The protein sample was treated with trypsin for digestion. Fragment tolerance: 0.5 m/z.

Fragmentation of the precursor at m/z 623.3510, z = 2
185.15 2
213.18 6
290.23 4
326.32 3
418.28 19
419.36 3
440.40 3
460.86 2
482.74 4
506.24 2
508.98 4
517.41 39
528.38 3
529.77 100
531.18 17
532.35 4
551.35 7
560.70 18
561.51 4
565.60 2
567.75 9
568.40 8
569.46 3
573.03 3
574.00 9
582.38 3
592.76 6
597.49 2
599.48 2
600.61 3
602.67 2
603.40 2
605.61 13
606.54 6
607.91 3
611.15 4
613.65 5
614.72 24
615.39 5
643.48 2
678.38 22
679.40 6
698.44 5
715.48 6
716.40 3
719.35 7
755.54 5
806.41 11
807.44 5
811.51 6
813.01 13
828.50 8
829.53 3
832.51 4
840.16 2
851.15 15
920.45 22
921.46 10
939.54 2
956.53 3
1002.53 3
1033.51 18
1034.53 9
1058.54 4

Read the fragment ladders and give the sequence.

From precursor m/z 623.3510 and charge 2+, the neutral mass comes to 1244.687 Da.

y ladder as read from the C-terminus, with water plus a proton (19.018) as the base:
y2 290.23: +271.21 = possibly D + R (order not shown)
y3 418.28: +128.05 = K/Q
y4 531.18: +112.90 = L/I
y5 678.38: +147.20 = F
y6 806.41: +128.03 = K/Q
y7 920.45: +114.04 = N
y8 1033.51: +113.06 = L/I
Delta (MH+ - last y): 212.18 = possibly D + P, or L/I + V (order not shown)

b series, N-terminal end first, starting from the mass of a proton (1.007):
b2 213.18: +212.17 = possibly D + P, or L/I + V (order not shown)
b3 326.32: +113.14 = L/I
b4 440.40: +114.08 = N
b5 568.40: +128.00 = K/Q
b6 715.48: +147.08 = F
b7 828.50: +113.02 = L/I
b8 956.53: +128.03 = K/Q
The whole peptide (MH+ - H2O) lies 271.15 above the last b ion, matching possibly D + R (order not shown)

Putting the steps together: {212.17}LN(K/Q)FL(K/Q){271.21}. This is not a full sequence. Read L as L or I.

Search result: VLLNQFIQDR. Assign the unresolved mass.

The gap of 212.17 is VL, calculated 212.152.
The gap of 271.21 is DR, calculated 271.128.
Total: 1244.688 Da calculated, 1244.687 Da from the precursor.

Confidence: almost certain, 99%
Fragment matches: 290.23 (y(2)), 418.28 (y(3)), 531.18 (y(4)), 678.38 (y(5)), 806.41 (y(6)), 920.45 (y(7)), 460.86 (y(7)(2+)), 1033.51 (y(8)), 517.41 (y(8)(2+)), 574.00 (y(9)(2+)), 213.18 (b(2)), 326.32 (b(3)), 440.40 (b(4)), 568.40 (b(5)), 715.48 (b(6)), 828.50 (b(7)), 956.53 (b(8)), 551.35 (b(5)-NH3), 698.44 (b(6)-NH3), 811.51 (b(7)-NH3), 939.54 (b(8)-NH3), 185.15 (a(2)), 419.36 (y(3) iso1), 532.35 (y(4) iso1), 569.46 (b(5) iso1), 679.40 (y(5) iso1), 716.40 (b(6) iso1), 807.44 (y(6) iso1), 829.53 (b(7) iso1), 921.46 (y(7) iso1), 1034.53 (y(8) iso1)